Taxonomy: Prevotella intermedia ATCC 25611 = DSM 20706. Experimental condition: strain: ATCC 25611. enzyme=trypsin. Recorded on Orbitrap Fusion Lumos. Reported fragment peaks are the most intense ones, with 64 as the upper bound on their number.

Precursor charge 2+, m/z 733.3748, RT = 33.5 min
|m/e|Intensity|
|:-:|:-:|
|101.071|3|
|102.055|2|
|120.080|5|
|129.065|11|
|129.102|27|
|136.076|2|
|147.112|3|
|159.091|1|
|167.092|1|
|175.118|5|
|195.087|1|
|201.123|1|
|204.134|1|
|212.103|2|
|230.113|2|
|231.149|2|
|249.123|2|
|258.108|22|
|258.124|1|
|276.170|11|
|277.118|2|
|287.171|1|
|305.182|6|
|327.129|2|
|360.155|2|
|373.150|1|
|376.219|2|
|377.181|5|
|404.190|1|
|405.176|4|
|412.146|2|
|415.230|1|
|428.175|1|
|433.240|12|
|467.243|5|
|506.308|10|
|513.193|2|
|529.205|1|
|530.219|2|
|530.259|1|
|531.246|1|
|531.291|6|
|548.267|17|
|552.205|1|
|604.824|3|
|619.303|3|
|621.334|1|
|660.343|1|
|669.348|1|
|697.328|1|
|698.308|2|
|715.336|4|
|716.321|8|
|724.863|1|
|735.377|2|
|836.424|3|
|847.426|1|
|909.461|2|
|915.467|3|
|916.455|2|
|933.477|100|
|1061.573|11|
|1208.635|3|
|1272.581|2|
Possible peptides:
1. GAEFKPTNDFALR (prob. 0.99)
Chemical formula: C66H100N18O20
Precursor mass error: -0.7 ppm
Explained intensity: 65%
Bond coverage: 9 of 12
From protein: Hemin receptor (CTM53_00270, A0AAJ3VD80)
Neutral mass: 1464.735 Da
Peaks accounted for: 101.071 a2, 102.055 imm(E), 120.080 imm(F), 129.065 b2, 175.118 y1, 230.113 a3, 249.123 int(EF-CO), 258.108 b3, 276.170 int(FK), 277.118 int(EF), 377.181 a4, 405.176 b4, 428.175 int(PTND), 467.243 y8++, 506.308 y4, 531.291 y9++, 604.824 y10++, 621.334 y5, 660.343 y11-H2O++, 669.348 y11++, 724.863 p-NH3++, 735.377 y6, 836.424 y7, 915.467 y8-H2O, 916.455 y8-NH3, 933.477 y8, 1061.573 y9, 1208.635 y10